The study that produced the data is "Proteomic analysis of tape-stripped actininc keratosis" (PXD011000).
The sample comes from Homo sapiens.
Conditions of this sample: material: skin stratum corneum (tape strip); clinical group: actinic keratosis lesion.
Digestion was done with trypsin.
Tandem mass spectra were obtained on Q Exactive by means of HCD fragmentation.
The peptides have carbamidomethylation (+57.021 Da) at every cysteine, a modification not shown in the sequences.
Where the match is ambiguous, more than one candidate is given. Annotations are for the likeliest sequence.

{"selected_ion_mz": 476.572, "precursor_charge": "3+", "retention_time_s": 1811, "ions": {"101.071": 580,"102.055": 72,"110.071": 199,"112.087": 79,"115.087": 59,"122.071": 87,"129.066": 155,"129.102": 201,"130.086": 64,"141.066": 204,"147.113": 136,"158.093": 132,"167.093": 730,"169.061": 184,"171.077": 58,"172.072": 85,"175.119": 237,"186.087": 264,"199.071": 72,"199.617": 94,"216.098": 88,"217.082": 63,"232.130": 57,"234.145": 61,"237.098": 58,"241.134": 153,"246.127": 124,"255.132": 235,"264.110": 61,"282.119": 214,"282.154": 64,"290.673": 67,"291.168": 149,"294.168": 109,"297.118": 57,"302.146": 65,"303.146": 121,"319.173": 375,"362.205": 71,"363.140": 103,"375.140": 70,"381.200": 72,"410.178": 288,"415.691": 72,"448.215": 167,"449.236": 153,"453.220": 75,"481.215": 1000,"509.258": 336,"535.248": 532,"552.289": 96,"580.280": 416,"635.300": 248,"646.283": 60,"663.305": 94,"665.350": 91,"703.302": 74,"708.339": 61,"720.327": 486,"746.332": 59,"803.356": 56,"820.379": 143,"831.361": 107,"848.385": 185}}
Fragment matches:
mz,ion
147.113,y1
234.145,y2
291.168,y3
362.205,y4
449.236,y5
635.300,y7
820.379,y9
294.168,b2
381.200,b3
509.258,b4
255.132,b4++
665.350,b6
129.102,y1-H2O
130.086,y1-NH3
746.332,y8-NH3
803.356,y9-NH3
246.127,b4-H2O++
216.098,internal-SAG
101.071,Q immonium
102.055,E immonium
110.071,H immonium
112.087,R-NH3 immonium
Proposed peptide: RHSQVGQGESAGSK (99%)
Formula: C56H94N22O22 | Explained intensity: 30% | Taxon: Homo sapiens | Cleavage: one end was not made by the enzyme | Order not fixed by the main ion series: R1-H2, G8-E9